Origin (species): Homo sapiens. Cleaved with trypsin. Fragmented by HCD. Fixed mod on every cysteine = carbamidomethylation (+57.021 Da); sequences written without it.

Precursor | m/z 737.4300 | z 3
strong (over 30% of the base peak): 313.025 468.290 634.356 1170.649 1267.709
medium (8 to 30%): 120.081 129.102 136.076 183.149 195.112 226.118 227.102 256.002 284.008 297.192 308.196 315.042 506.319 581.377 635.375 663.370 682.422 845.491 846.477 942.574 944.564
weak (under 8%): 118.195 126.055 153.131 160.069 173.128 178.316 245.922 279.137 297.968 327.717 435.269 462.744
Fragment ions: 468.290 y4, 581.377 y5, 682.422 y6, 845.491 y7, 944.564 y8, 1170.649 y10, 1267.709 y11, 634.356 y11++, 195.112 b2, 308.196 b3, 942.574 b9, 226.118 PQ internal, 227.102 PE internal, 297.192 PAK internal, 136.076 Y immonium
Candidate: PPIPAKPQLPPEVYTIPVPR isolated at M+1
Conf.: strong, 90%
Mods: none
Calculated monoisotopic mass: 2208.2671 Da
Source protein: SH2 domain-containing protein 2A (SH2D2A, Q9NP31)
Taxon: Homo sapiens
Precursor neutral mass: 2209.268 Da (M+1 peak)
Order not fixed by the main ion series: P4-L9, P11-E12, P17-R20